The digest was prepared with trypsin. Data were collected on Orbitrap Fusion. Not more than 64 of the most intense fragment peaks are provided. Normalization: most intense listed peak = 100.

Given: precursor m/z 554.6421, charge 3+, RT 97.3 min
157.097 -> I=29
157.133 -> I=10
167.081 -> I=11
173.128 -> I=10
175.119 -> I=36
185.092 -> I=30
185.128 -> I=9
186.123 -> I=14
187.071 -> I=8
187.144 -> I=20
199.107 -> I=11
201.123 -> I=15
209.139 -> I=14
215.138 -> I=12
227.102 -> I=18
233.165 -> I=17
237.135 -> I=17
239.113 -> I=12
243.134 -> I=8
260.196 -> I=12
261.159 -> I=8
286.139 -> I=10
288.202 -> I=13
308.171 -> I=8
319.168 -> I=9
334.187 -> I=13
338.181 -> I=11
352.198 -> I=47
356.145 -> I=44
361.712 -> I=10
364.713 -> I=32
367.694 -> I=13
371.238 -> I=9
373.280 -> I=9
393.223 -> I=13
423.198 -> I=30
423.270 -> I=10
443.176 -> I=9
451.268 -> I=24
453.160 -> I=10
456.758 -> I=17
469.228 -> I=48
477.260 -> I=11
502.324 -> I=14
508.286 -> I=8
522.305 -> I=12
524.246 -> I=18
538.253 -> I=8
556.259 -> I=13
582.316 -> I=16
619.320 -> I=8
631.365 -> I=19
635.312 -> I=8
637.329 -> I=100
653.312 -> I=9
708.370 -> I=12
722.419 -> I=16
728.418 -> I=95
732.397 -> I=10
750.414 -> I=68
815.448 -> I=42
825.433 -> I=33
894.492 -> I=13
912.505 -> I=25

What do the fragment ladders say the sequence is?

The precursor ion at m/z 554.6421 carries charge 3+, so its neutral mass is 1660.904 Da.

y ladder (C-terminus first), start = water + proton (19.018):
y2 260.196: +241.178 = a gap that may be K + L/I (this step gives no order)
y3 373.280: +113.084 = L/I
y4 502.324: +129.044 = E
y5 631.365: +129.041 = E
y6 728.418: +97.053 = P
y7 815.448: +87.030 = S
y8 912.505: +97.057 = P
Delta (MH+ - last y): 749.41 = a stretch of undetermined residues

Take a proton (1.007) as the start and read the b series from the N-terminus:
b2 215.138: +214.131 = a gap that may be L/I + T (this step gives no order)
b3 352.198: +137.060 = H
b4 451.268: +99.070 = V
b5 522.305: +71.037 = A
b6 637.329: +115.024 = D
b7 750.414: +113.085 = L/I

Sequence with mass gaps: <214.131>HVADLPSPEEL<241.178>. Any L could be I.

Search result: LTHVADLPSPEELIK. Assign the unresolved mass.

214.131 Da is LT, whose residues add up to 214.132.
241.178 Da is IK, whose residues add up to 241.179.
Calculated mass 1660.904 Da; observed 1660.904 Da.

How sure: 99%
Annotated peaks:
- PS-CO internal, 157.097
- PS-H2O internal, 167.081
- PS internal, 185.092
- AD internal, 187.071
- y3(2+), 187.144
- PE-CO internal, 199.107
- HV-CO internal, 209.139
- b2, 215.138
- PE internal, 227.102
- HV internal, 237.135
- TH internal, 239.113
- EL internal, 243.134
- y2, 260.196
- VAD internal, 286.139
- HVA internal, 308.171
- b6(2+), 319.168
- b3-H2O, 334.187
- THV internal, 338.181
- b3, 352.198
- PEE internal, 356.145
- y6(2+), 364.713
- y3, 373.280
- HVAD internal, 423.198
- a4, 423.270
- SPEE internal, 443.176
- b4, 451.268
- y8(2+), 456.758
- PEEL internal, 469.228
- y4, 502.324
- b5, 522.305
- PEELI internal, 582.316
- b6-H2O, 619.320
- y5, 631.365
- b6, 637.329
- PSPEEL internal, 653.312
- a7, 722.419
- y6, 728.418
- b7-H2O, 732.397
- b7, 750.414
- y7, 815.448
- y8-H2O, 894.492
- y8, 912.505